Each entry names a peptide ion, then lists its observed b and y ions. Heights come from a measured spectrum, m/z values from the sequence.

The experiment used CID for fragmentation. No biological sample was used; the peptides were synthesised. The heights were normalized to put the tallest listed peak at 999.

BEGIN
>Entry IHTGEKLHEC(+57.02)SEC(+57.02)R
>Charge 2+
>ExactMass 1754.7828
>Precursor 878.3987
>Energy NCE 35
mass  Abund  Annotation
251.150  60  b2+
335.150  170  y2+
352.198  80  b3+
464.192  30  y3+
538.262  120  b5+
551.224  70  y4+
609.771  30  y9++
666.357  170  b6+
674.293  10  y10++
702.803  110  y11++
711.255  340  y5+
753.327  999  y12++
779.441  140  b7+
791.343  10  b13++
821.857  400  y13++
840.297  370  y6+
916.500  170  b8+
977.356  779  y7+
1045.542  200  b9+
1090.440  509  y8+
1205.573  40  b10+
1218.535  250  y9+
1292.605  20  b11+
1347.578  50  y10+
1404.599  260  y11+
1421.648  160  b12+
1505.647  210  y12+
1581.678  20  b13+
END

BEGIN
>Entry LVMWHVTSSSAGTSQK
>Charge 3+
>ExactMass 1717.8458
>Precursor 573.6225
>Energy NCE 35
mass  Abund  Annotation
213.160  90  b2+
260.640  20  y5++
275.171  10  y2+
296.158  60  y6++
344.200  10  b3+
362.203  20  y3+
383.707  20  b6++
426.707  10  y9++
434.231  40  b7++
463.251  40  y4+
477.747  30  b8++
520.273  190  y5+
521.263  70  b9++
526.765  20  y11++
530.280  10  b4+
564.779  190  b10++
591.310  120  y6+
595.294  30  y12++
600.298  70  b11++
628.808  30  b12++
667.338  20  b5+
678.342  40  y7+
679.332  40  b13++
688.334  110  y13++
722.848  30  b14++
753.854  999  y14++
765.374  30  y8+
766.407  70  b6+
786.877  60  b15++
803.388  60  y15++
852.406  30  y9+
867.455  10  b7+
953.453  20  y10+
954.487  10  b8+
END

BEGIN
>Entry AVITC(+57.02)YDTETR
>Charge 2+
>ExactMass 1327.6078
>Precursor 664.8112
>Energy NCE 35
mass  Abund  Annotation
276.167  80  y2+
284.197  70  b3+
385.245  110  b4+
405.209  60  y3+
472.693  90  y7++
506.257  200  y4+
523.216  150  y8++
545.275  110  b5+
579.758  999  y9++
621.284  240  y5+
629.293  60  y10++
708.339  100  b6+
784.347  380  y6+
823.365  110  b7+
924.413  70  b8+
944.378  430  y7+
1045.426  759  y8+
1053.456  120  b9+
1154.503  60  b10+
1158.510  190  y9+
END

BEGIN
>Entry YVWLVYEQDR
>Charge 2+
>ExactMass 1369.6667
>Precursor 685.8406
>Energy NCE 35
mass  Abund  Annotation
263.139  90  b2+
290.146  60  y2+
355.659  10  y5++
405.193  10  y6++
418.204  140  y3+
449.218  180  b3+
461.735  20  y7++
547.247  300  y4+
554.775  679  y8++
562.302  390  b4+
604.309  70  y9++
661.371  719  b5+
710.310  999  y5+
809.379  579  y6+
824.434  220  b6+
922.463  300  y7+
953.477  120  b7+
1081.535  90  b8+
1108.542  380  y8+
1196.562  120  b9+
1207.611  20  y9+
END

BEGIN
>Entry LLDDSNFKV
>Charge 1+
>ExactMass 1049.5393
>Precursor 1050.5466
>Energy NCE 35
mass  Abund  Annotation
342.202  30  b3+
393.250  120  y3+
457.229  70  b4+
507.293  130  y4+
544.261  130  b5+
594.325  709  y5+
658.304  260  b6+
709.352  729  y6+
805.373  999  b7+
824.378  440  y7+
933.468  629  b8+
937.463  90  y8+
END

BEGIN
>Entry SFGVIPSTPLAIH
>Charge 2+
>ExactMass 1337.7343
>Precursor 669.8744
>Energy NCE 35
mass  Abund  Annotation
235.108  20  b2+
292.129  40  b3+
391.198  170  b4+
418.237  30  y8++
474.779  30  y9++
504.282  330  b5+
550.335  40  y5+
601.334  10  b6+
626.358  20  y12++
651.382  40  y6+
738.414  20  y7+
789.414  20  b8+
835.467  999  y8+
948.551  250  y9+
1104.641  20  y11+
END

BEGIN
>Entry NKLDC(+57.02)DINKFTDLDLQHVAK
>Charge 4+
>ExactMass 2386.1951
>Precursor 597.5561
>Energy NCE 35
mass  Abund  Annotation
218.150  160  y2+
227.642  100  y4++
232.478  10  y6+++
236.132  20  b4++
243.145  110  b2+
270.820  50  y7+++
291.672  20  y5++
308.515  40  y8+++
316.147  40  b5++
317.218  140  y3+
346.857  30  y9+++
348.214  460  y6++
356.229  260  b3+
367.850  20  b9+++
373.661  50  b6++
380.540  30  y10+++
405.727  170  y7++
416.873  100  b10+++
429.563  60  y11+++
430.203  100  b7++
450.555  30  b11+++
454.277  609  y4+
462.269  689  y8++
471.256  180  b4+
472.261  120  y12+++
487.224  80  b8++
488.898  80  b12+++
510.275  210  y13+++
519.783  160  y9++
526.592  130  b13+++
547.970  719  y14+++
551.271  290  b9++
564.935  699  b14+++
570.306  380  y10++
582.336  749  y5+
586.312  430  y15+++
602.629  20  b15+++
624.806  230  b10++
631.287  190  b5+
639.656  370  y16+++
643.841  380  y11++
645.316  90  b16+++
675.330  370  b11++
677.998  859  y17+++
691.002  539  b17+++
695.420  589  y6+
707.888  250  y12++
715.693  370  y18+++
724.025  300  b18+++
732.843  999  b12++
746.314  589  b6+
747.704  519  b19+++
758.391  719  y19+++
764.910  320  y13++
789.385  240  b13++
810.447  500  y7+
821.452  140  y14++
846.898  829  b14++
859.398  230  b7+
878.965  110  y15++
903.441  150  b15++
923.531  90  y8+
958.980  90  y16++
967.470  150  b16++
973.441  100  b8+
1016.494  30  y17++
1035.999  20  b17++
1038.558  70  y9+
1073.036  10  y18++
1101.536  50  b9+
1139.605  20  y10+
1286.674  30  y11+
END

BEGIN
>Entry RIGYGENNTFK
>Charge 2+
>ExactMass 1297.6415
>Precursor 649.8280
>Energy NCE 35
mass  Abund  Annotation
270.192  50  b2+
294.181  350  y2+
327.214  50  b3+
395.229  150  y3+
452.717  100  b8++
486.725  125  y8++
490.277  200  b4+
503.241  450  b9++
509.272  75  y4+
547.299  125  b5+
576.775  75  b10++
623.315  450  y5+
676.341  524  b6+
790.384  325  b7+
809.379  100  y7+
904.427  450  b8+
972.442  50  y8+
1005.475  999  b9+
1029.464  125  y9+
1142.548  125  y10+
1152.543  849  b10+
END

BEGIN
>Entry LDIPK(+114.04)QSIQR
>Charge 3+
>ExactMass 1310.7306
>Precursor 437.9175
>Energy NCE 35
mass  Abund  Annotation
175.119  10  y1+
229.118  90  b2+
303.178  80  y2+
316.180  20  y5++
341.200  30  b5++
342.202  150  b3+
405.229  60  b6++
416.262  60  y3+
485.775  999  y7++
503.294  160  y4+
505.287  20  b8++
542.317  509  y8++
599.831  140  y9++
631.352  40  y5+
681.393  10  b5+
END

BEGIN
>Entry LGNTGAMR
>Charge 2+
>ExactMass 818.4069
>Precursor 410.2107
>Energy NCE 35
mass  Abund  Annotation
171.113  220  b2+
175.119  80  y1+
285.156  180  b3+
306.159  120  y2+
325.158  160  y6++
377.197  160  y3+
386.203  340  b4+
434.218  999  y4+
443.225  40  b5+
514.262  40  b6+
535.266  480  y5+
649.309  559  y6+
706.330  400  y7+
END